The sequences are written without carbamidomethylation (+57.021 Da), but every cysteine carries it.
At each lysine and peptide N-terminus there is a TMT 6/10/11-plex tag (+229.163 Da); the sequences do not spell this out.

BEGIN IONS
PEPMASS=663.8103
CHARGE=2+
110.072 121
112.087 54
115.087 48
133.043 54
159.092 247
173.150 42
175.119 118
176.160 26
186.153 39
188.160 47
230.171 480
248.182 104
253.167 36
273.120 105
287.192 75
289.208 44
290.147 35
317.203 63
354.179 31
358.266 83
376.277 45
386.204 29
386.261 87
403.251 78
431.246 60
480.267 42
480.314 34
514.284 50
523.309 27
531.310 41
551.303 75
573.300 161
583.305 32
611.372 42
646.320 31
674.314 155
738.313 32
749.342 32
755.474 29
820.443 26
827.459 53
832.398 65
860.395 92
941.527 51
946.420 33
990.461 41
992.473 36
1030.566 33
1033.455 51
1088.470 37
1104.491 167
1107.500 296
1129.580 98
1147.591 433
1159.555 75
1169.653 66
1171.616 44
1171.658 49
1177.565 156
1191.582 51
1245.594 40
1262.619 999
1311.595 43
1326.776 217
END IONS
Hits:
1. SNM(ox)CWLRD, 0.90
Formula: C52[13C]4H88N15[15N]O17S2 | Theoretical neutral mass: 1325.6059 Da | Precursor error: +0.1 ppm | Share of listed intensity explained: 28% | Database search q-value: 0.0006 | Taxon: Homo sapiens | Precursor neutral mass: 1325.606 Da | Order not fixed by the main ion series: W5-L6, R7-D8
Assignments:
m/z 290.15: y(2)
m/z 749.34: y(5)
m/z 317.20: b(1)
m/z 431.25: b(2)
m/z 738.31: b(4)
m/z 273.12: y(2)-NH3
m/z 386.20: y(3)-NH3
m/z 946.42: y(7)-CH4SO
m/z 514.28: b(3)-CH4SO
m/z 674.31: b(4)-CH4SO
m/z 860.40: b(5)-CH4SO
m/z 1129.58: b(7)-CH4SO
m/z 289.21: a(1)
m/z 403.25: a(2)
m/z 112.09: R-NH3 immonium
m/z 133.04: C(cam) immonium
m/z 159.09: W immonium
m/z 230.17: intact tag

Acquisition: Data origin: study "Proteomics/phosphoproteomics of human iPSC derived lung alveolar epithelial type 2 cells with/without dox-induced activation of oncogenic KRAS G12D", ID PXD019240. The origin of the sample is Homo sapiens. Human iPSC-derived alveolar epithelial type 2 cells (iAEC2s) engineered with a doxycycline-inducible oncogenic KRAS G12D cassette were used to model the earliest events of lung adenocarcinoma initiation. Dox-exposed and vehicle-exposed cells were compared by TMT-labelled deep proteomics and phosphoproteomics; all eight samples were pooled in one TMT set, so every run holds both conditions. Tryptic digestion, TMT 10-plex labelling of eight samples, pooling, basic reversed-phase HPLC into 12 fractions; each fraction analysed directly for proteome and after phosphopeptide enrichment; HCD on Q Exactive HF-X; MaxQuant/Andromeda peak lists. Conditions of this sample: strain: iPSC line with NKX2-1 GFP and SFTPC tdTomato reporters; material: iPSC-derived alveolar epithelial type 2 cells; genotype: doxycycline-inducible KRAS G12D in AAVS1; extract: whole proteome; tmt mix: doxycycline vs vehicle. The sample was digested using trypsin. Acquired on Q Exactive HF-X. Fragment peaks have been charge-reduced to 1+ wherever their charge could be determined.